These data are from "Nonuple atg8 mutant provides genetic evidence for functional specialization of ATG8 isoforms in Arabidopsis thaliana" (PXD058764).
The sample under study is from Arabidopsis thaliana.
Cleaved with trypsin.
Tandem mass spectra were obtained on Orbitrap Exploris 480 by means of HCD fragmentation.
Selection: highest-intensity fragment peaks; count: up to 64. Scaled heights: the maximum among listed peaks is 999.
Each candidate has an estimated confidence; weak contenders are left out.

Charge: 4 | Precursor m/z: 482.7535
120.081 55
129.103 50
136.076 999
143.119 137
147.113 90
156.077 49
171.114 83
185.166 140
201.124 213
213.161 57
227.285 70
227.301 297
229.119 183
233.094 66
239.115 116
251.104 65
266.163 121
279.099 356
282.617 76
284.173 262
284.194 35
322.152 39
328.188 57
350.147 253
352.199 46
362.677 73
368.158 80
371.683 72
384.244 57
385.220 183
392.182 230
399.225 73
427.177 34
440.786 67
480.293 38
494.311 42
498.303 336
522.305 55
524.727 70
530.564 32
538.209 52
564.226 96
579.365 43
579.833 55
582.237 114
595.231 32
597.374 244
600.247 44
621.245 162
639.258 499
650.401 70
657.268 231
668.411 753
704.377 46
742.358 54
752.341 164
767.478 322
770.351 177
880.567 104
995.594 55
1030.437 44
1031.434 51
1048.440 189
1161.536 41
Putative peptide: ETHMTGIYDLVAVLTHK (prob. 0.99)
Mods: none | Monoisotopic mass: 1926.9873 Da | Mass error: -1.3 ppm | Backbone bonds with an ion: 13 of 16 | Observed mass: 1926.985 Da | Stretches of unproven order: E1-H3, M4-T5
Explained peaks: y1-H2O at 129.103; imm(Y) at 136.076; int GI-CO at 143.119; y1 at 147.113; int GI at 171.114; int LV-CO at 185.166; int DL-CO at 201.124; int LV at 213.161; int DL at 229.119; int TH at 239.115; int YD-CO at 251.104; y2-H2O at 266.163; int YD at 279.099; y2 at 284.173; int DLV at 328.188; b3-H2O at 350.147; int LTH at 352.199; b3 at 368.158; y7++ at 384.244; y3 at 385.220; int IYD at 392.182; int DLVA at 399.225; int HMTG at 427.177; y8++ at 440.786; y4-H2O at 480.293; y4 at 498.303; b9++ at 524.727; y5-H2O at 579.365; y10++ at 579.833; b5-H2O at 582.237; y5 at 597.374; b5 at 600.247; b6-H2O at 639.258; y6-H2O at 650.401; b6 at 657.268; y6 at 668.411; a7 at 742.358; b7-H2O at 752.341; y7 at 767.478; b7 at 770.351; y8 at 880.567; y9 at 995.594; b9-H2O at 1030.437; b9-H2O isotope at 1031.434; b9 at 1048.440; b10 at 1161.536